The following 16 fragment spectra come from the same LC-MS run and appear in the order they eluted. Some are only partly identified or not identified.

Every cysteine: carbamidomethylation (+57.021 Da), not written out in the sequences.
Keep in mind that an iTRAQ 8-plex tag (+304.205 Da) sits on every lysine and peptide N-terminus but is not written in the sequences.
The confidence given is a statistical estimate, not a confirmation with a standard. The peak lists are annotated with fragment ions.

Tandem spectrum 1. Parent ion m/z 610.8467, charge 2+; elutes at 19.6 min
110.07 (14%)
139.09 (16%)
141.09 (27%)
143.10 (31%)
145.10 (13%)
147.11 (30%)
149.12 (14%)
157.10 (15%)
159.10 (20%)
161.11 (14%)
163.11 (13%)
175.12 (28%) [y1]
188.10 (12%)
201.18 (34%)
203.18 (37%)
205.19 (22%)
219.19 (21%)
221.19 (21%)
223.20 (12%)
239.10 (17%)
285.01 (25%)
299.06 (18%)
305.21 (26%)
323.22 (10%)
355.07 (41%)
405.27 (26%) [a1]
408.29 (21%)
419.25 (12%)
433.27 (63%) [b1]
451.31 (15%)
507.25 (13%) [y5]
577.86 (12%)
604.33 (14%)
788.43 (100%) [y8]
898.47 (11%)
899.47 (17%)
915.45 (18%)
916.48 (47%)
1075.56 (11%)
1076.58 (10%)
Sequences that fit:
#1 QPAIGSTSR (45%)

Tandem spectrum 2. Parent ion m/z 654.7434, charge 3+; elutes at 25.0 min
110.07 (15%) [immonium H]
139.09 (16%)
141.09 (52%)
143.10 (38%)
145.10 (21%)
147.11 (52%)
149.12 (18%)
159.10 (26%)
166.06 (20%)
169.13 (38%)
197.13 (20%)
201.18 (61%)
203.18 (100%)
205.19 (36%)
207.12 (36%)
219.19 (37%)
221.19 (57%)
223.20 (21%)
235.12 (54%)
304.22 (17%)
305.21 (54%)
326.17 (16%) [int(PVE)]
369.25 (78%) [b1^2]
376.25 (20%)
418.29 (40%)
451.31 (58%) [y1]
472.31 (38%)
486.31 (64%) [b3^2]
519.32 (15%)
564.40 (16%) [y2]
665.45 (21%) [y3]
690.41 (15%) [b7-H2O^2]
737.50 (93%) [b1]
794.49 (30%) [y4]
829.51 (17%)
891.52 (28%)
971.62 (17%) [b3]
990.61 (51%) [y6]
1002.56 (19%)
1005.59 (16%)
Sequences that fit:
#1 KPHPVETLK via the M+1 peak (99%)
Calculated monoisotopic mass: 1960.2238 Da

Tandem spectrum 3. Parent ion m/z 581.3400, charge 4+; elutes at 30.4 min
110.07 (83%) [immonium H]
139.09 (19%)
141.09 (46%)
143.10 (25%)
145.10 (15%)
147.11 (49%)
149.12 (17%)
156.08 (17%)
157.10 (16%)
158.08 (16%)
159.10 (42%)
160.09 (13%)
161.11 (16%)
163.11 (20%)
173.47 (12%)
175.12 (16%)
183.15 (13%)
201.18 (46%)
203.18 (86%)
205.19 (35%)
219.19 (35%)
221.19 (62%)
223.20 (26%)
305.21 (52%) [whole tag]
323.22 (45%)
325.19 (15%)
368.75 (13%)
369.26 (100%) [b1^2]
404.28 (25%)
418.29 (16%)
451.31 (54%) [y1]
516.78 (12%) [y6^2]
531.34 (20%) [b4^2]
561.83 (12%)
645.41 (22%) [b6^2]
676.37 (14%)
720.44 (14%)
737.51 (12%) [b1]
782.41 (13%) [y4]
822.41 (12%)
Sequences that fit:
#1 KPLNIDHLSEDK via the M+1 peak (45%)

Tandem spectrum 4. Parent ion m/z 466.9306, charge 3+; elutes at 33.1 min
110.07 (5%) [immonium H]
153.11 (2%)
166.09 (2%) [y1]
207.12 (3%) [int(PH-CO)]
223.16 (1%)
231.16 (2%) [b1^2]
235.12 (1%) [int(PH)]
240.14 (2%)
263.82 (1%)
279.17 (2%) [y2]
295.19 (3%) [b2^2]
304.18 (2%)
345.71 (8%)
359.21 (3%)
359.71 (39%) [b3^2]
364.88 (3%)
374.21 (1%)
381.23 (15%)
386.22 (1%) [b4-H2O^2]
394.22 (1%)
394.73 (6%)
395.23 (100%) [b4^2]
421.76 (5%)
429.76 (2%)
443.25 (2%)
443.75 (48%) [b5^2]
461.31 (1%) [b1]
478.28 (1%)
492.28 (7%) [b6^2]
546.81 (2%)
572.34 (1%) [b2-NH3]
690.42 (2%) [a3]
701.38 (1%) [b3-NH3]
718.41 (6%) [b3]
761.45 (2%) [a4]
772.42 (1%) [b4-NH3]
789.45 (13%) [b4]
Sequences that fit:
#1 RQEAPPHIF (99%)
Calculated monoisotopic mass: 1397.7722 Da

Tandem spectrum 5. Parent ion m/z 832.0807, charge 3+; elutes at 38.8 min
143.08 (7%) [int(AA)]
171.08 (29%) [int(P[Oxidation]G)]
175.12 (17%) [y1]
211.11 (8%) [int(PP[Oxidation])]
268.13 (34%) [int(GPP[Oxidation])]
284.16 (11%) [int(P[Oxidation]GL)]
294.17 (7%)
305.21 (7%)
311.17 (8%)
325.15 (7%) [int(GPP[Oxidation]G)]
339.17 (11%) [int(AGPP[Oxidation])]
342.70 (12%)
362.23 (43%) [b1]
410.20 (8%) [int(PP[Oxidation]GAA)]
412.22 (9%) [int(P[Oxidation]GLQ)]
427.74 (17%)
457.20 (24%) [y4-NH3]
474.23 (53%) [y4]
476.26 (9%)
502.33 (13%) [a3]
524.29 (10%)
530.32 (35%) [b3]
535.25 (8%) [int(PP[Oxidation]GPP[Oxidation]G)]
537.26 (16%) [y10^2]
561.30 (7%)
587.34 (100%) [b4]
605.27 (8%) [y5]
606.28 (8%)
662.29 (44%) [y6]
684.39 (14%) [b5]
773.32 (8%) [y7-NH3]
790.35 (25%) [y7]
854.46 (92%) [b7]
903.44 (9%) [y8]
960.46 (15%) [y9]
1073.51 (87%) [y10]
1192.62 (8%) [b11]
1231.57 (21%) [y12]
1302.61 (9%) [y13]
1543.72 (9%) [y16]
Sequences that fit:
#1 GPAGPP[Oxidation]GPP[Oxidation]GAAGTP[Oxidation]GLQGMP[Oxidation]GER (75%)

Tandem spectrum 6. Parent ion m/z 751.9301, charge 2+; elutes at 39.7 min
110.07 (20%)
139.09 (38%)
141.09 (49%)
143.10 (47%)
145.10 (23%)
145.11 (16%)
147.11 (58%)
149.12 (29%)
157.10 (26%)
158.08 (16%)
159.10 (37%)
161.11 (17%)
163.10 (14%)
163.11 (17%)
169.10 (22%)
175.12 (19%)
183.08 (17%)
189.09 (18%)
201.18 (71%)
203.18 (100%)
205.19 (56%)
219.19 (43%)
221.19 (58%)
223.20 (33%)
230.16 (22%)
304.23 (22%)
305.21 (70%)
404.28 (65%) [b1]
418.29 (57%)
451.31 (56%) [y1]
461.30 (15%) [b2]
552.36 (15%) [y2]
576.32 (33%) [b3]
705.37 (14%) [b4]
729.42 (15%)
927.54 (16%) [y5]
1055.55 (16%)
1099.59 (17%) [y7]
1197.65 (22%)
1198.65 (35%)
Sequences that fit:
#1 VGN[Deamidated]EFVTK (99%)
Calculated monoisotopic mass: 1501.8602 Da

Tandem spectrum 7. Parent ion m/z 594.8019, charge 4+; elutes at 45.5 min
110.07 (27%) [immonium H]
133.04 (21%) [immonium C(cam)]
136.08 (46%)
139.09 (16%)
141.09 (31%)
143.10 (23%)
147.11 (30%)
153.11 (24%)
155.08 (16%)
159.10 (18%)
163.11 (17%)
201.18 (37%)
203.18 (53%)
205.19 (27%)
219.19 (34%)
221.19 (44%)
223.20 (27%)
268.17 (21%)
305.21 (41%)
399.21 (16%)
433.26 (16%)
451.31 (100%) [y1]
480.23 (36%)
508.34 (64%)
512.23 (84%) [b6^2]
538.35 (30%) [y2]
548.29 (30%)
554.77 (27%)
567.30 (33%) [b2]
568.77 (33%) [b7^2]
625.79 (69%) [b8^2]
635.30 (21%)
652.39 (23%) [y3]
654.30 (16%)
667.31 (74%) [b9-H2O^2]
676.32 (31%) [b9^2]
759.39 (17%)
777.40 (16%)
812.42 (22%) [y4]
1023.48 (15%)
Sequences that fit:
#1 FDM[Oxidation]HGDINTIVCNSK via the M+1 peak (95%)
Calculated monoisotopic mass: 2374.1871 Da

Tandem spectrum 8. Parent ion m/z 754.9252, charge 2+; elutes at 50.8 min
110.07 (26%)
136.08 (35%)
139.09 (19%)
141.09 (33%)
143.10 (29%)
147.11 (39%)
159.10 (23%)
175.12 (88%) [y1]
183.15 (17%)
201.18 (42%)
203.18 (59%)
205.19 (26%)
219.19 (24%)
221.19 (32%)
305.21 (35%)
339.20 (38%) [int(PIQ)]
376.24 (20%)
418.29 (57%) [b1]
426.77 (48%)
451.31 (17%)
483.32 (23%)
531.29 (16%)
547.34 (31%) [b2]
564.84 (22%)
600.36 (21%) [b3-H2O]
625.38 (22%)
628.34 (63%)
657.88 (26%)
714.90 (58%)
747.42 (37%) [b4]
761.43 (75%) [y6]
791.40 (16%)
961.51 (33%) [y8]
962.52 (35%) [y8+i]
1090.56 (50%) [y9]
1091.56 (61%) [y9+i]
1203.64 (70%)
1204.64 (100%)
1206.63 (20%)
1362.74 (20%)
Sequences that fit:
#1 IEAEPIQFTR via the M+1 peak (65%)

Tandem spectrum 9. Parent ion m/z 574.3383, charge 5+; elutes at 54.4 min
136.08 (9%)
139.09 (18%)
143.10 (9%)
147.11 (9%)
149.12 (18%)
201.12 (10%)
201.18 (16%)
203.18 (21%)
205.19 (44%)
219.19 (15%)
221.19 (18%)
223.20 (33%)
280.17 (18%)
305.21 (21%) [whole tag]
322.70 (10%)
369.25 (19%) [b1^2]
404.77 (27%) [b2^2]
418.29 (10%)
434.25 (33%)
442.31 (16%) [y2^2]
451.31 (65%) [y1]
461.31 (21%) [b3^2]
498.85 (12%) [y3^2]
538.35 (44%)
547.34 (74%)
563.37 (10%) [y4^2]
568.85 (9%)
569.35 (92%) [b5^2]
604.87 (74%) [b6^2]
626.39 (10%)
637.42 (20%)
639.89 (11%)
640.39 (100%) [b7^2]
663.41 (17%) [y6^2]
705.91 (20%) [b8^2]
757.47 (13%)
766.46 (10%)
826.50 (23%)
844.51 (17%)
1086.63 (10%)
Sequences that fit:
#1 KAITDAAMMAEELKK via the M+1 peak (99%)
Calculated monoisotopic mass: 2865.6743 Da

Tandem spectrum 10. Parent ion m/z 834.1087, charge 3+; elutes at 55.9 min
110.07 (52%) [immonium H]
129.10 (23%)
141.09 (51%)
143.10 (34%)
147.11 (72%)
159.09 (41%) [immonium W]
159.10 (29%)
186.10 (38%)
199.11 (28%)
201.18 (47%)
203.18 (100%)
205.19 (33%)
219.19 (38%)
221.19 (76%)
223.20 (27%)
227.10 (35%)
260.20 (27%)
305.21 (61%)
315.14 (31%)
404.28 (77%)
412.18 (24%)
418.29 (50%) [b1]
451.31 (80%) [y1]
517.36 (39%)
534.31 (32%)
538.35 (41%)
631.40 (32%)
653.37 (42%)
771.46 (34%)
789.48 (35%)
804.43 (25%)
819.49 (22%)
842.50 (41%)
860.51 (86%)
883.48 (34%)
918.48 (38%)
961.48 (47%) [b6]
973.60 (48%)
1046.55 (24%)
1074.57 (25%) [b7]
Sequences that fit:
#1 IAENNDLLWMDYHQK via the M+2 peak (30%)

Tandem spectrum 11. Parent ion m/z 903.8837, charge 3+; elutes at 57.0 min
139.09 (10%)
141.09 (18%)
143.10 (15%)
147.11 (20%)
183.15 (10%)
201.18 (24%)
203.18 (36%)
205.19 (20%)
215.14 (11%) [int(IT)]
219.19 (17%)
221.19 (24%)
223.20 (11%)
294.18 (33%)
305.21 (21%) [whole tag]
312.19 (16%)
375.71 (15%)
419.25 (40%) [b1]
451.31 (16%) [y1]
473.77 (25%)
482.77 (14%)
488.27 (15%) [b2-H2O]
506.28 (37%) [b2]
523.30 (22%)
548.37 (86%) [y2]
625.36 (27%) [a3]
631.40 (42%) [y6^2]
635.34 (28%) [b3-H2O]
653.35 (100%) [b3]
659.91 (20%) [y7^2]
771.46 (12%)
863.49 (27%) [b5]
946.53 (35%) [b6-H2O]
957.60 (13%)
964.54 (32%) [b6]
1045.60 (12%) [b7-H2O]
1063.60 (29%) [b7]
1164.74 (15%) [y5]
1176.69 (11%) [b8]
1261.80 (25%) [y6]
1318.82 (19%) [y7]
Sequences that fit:
#1 NSFPITVITLGPPSKPK via the M+1 peak (99%)
Calculated monoisotopic mass: 2707.6405 Da

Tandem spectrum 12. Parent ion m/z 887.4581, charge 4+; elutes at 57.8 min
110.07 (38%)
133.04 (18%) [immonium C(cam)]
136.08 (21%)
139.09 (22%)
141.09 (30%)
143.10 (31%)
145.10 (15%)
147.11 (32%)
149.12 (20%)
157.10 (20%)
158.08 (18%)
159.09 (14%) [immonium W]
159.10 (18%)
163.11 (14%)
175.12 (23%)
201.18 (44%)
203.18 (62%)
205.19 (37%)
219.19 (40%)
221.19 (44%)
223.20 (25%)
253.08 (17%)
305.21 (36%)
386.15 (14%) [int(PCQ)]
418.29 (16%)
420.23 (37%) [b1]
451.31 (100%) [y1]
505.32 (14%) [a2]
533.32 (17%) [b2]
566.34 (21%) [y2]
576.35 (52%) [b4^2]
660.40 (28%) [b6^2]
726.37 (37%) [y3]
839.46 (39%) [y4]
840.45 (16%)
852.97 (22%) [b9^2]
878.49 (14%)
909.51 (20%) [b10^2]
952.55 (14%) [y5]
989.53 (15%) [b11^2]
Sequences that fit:
#1 DIWKPAPCQICVCDNGAILCDK via the M+1 peak (80%)
#2 DIWKPAPCQICVCDN[Deamidated]GAILCDK (20%)
Deamidation and a 13C precursor both add about 1 Da.

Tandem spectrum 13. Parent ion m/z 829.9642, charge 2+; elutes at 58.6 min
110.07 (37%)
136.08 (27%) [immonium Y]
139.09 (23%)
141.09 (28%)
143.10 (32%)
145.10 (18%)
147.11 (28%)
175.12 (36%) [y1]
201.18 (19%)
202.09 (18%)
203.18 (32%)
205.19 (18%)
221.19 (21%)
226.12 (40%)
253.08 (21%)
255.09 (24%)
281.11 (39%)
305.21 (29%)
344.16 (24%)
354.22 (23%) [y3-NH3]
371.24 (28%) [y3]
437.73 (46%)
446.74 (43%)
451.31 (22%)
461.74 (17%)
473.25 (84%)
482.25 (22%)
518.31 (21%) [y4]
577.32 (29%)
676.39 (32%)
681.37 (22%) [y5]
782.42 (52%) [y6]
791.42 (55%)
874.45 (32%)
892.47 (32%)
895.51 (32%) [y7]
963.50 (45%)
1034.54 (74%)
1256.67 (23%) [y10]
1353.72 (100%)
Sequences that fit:
#1 PPYTITYFPVR via the M+1 peak (99%)
Calculated monoisotopic mass: 1656.9182 Da

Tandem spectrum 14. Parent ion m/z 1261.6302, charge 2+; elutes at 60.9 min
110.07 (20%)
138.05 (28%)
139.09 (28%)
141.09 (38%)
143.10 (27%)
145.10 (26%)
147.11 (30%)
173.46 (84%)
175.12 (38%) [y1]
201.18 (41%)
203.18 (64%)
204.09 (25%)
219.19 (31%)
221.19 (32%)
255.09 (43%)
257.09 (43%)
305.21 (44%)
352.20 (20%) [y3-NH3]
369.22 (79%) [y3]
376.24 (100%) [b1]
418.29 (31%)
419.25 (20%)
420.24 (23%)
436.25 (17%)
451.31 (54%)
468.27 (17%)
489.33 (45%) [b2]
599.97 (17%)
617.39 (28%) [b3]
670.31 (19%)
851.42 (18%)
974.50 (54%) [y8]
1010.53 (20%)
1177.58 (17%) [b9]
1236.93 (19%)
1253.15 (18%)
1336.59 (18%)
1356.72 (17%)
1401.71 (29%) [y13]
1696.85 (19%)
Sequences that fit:
#1 ALQSGQCAGAALDVFTEEPPR via the M+1 peak (90%)
Calculated monoisotopic mass: 2520.2585 Da

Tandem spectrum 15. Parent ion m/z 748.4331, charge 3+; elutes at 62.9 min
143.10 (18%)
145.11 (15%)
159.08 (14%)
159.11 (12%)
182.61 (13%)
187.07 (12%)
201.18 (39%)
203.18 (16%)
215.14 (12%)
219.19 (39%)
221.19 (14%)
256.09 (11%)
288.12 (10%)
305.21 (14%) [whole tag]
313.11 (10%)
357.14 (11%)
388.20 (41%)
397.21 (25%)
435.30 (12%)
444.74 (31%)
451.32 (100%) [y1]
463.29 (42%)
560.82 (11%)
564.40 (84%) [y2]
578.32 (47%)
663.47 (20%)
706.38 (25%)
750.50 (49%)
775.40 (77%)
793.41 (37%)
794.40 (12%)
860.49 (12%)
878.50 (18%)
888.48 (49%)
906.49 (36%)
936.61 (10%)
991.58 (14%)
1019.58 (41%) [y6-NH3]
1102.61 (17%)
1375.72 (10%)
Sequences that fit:
#1 SILNSLSGEELETLK via the M+2 peak (30%)
#2 AEAQRRLYGQNSIK via the M+1 peak (25%)
The fragments do not clearly separate these candidates.

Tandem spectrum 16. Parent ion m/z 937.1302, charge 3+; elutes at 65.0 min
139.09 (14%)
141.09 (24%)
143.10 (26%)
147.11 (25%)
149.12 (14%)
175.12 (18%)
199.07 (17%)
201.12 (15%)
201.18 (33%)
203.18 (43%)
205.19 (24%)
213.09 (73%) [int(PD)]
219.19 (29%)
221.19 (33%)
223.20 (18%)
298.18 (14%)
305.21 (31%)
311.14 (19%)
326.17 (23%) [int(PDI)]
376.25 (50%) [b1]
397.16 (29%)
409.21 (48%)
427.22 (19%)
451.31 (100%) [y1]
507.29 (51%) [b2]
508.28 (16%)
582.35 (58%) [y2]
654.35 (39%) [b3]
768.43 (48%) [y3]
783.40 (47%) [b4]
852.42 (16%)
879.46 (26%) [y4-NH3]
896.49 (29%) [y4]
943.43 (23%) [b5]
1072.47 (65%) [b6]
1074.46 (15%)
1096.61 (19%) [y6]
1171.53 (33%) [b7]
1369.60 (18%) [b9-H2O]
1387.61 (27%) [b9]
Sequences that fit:
#1 AMFECEVSEPDITVQWMK via the M+1 peak (99%)
Calculated monoisotopic mass: 2807.3794 Da

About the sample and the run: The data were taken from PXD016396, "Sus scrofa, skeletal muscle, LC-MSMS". Species of origin: Sus scrofa domesticus. Sample details: run type: fraction series; strain: Duroc x Landrace x Large White crossbred; material: longissimus dorsi skeletal muscle; multiplexed diets: control (1.31% lysine), lysine deficiency (0.83% lysine), lysine rescue, pooled reference; fraction: 14. The proteins were cleaved with trypsin. The measurements used Orbitrap Fusion as the mass spectrometer and HCD for fragmentation.